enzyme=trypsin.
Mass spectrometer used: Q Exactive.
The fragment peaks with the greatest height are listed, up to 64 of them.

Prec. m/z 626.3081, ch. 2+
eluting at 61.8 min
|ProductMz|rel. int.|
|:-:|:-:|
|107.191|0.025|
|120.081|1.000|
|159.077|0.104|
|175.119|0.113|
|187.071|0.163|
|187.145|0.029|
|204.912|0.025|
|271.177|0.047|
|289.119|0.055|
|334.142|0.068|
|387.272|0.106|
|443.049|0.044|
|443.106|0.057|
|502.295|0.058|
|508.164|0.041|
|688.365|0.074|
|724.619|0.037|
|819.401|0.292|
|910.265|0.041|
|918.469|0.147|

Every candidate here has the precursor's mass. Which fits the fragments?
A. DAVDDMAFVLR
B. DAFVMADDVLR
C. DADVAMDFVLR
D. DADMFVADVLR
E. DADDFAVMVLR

Answer B: DAFVMADDVLR.

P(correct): 0.99
Fragment annotation: immonium F = 120.081, y(7) = 819.401, b(2) = 187.071, y(8) = 918.469, y(1) = 175.119, y(3) = 387.272, a(2) = 159.077, y(6) = 688.365, b(3) = 334.142, y(4) = 502.295, y(2)-NH3 = 271.177